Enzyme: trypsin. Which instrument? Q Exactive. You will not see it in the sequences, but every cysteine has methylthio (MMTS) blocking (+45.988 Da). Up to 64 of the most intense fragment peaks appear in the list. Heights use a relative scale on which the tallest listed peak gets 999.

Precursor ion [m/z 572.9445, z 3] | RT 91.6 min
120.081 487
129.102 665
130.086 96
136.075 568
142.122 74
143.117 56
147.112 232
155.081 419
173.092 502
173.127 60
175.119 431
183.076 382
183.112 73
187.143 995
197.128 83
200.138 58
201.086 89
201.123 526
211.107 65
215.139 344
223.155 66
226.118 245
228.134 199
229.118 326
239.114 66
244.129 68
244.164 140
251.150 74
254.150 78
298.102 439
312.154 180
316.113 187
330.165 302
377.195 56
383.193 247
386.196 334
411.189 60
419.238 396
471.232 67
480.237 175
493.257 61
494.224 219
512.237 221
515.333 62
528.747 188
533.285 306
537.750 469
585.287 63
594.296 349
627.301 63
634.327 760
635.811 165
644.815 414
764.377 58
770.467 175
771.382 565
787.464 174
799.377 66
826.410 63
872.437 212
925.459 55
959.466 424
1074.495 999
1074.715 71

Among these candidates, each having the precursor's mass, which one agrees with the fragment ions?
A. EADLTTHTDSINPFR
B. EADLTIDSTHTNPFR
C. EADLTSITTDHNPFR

EADLTIDSTHTNPFR, option B.

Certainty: high
What each peak is: 175.12 (y1); 419.24 (y3); 533.29 (y4); 634.33 (y5); 771.38 (y6); 386.20 (y6^2+); 872.44 (y7); 959.47 (y8); 480.24 (y8^2+); 1074.50 (y9); 537.75 (y9^2+); 594.30 (y10^2+); 644.82 (y11^2+); 201.09 (b2); 316.11 (b3); 377.20 (y6-H2O^2+); 471.23 (y8-H2O^2+); 528.75 (y9-H2O^2+); 585.29 (y10-H2O^2+); 635.81 (y11-H2O^2+); 183.08 (b2-H2O); 298.10 (b3-H2O); 411.19 (b4-H2O); 512.24 (b5-H2O); 173.09 (a2); 187.14 (LT-CO internal); 197.13 (LT-H2O internal); 201.12 (DL-CO internal); 215.14 (LT internal); 229.12 (DL internal); 239.11 (TH internal); 312.15 (DLT-H2O internal); 330.17 (DLT internal); 120.08 (immonium F)